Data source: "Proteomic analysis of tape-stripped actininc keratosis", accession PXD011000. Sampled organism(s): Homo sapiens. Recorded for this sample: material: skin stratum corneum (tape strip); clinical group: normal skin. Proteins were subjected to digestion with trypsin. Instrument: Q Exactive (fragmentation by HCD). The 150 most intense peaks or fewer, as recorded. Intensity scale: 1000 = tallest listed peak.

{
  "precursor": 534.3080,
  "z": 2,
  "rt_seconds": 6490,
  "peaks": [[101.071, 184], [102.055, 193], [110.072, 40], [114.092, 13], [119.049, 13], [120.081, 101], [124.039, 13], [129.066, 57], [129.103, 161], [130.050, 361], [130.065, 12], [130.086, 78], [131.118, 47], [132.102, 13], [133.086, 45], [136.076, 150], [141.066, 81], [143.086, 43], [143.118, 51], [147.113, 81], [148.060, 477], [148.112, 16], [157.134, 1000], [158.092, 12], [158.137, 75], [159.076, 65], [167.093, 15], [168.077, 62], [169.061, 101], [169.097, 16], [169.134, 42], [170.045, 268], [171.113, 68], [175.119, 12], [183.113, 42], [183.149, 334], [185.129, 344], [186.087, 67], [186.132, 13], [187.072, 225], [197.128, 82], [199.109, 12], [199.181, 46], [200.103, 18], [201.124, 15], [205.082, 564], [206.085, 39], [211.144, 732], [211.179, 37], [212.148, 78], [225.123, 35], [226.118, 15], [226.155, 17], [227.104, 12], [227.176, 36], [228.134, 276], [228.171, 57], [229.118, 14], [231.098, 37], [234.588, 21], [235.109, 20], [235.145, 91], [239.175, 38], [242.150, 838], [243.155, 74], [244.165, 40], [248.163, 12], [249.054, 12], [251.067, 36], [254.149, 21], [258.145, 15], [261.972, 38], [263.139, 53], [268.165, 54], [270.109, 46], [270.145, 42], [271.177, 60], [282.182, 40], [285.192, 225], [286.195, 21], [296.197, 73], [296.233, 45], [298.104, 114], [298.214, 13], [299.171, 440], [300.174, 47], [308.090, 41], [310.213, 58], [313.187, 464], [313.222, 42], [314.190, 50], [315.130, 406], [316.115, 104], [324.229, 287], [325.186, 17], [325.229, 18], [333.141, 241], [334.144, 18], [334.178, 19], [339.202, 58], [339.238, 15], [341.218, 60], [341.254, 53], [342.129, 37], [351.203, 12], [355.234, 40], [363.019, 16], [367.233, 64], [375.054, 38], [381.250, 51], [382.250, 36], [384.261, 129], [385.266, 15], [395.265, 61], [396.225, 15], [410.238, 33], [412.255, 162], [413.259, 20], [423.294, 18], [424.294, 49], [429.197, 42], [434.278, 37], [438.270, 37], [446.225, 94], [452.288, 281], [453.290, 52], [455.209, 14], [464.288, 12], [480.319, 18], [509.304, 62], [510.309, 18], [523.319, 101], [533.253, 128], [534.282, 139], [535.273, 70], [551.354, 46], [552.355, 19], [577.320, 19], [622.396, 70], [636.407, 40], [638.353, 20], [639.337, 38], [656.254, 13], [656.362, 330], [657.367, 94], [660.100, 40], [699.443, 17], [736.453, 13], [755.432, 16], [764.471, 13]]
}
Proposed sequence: AIGAVPLIQGE - 0.99
Elemental formula: C48H82N12O15
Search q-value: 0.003
Protein's organism: Homo sapiens
Measured neutral mass: 1066.601 Da
Peptide ends: one end was not made by the enzyme
Order not shown by the fragments: A1-I2
Fragment matches:
m/z 101.071: immonium Q
m/z 102.055: immonium E
m/z 129.066: int. GA
m/z 130.050: y1-H2O
m/z 143.118: int. IG-CO
m/z 148.060: y1
m/z 157.134: a2
m/z 158.092: int. QG-CO
m/z 158.137: a2 iso1
m/z 169.134: int. VP-CO
m/z 171.113: int. IG
m/z 183.149: int. PL-CO
m/z 185.129: b2
m/z 186.087: int. QG
m/z 186.132: b2 iso1
m/z 187.072: y2-H2O
m/z 197.128: int. VP
m/z 199.181: int. LI-CO
m/z 205.082: y2
m/z 206.085: y2 iso1
m/z 211.144: int. PL
m/z 212.148: int. PL iso1
m/z 227.176: int. LI
m/z 228.134: int. GAV
m/z 242.150: b3
m/z 243.155: b3 iso1
m/z 268.165: int. AVP
m/z 285.192: a4
m/z 286.195: a4 iso1
m/z 299.171: int. IQG
m/z 300.174: int. IQG iso1
m/z 310.213: int. VPL
m/z 313.187: b4
m/z 314.190: b4 iso1
m/z 315.130: y3-H2O
m/z 316.115: y3-NH3
m/z 324.229: int. PLI
m/z 325.186: int. GAVP
m/z 325.229: int. PLI iso1
m/z 333.141: y3
m/z 334.144: y3 iso1
m/z 341.218: int. IGAV
m/z 355.234: int. LIQ
m/z 381.250: int. AVPL
m/z 384.261: a5
m/z 385.266: a5 iso1
m/z 412.255: b5
m/z 413.259: b5 iso1
m/z 423.294: int. VPLI
m/z 429.197: y4-NH3
m/z 446.225: y4
m/z 452.288: int. PLIQ
m/z 453.290: int. PLIQ iso1
m/z 509.304: b6
m/z 510.309: b6 iso1
m/z 622.396: b7
m/z 638.353: y6-H2O
m/z 639.337: y6-NH3
m/z 656.362: y6
m/z 657.367: y6 iso1
m/z 755.432: y7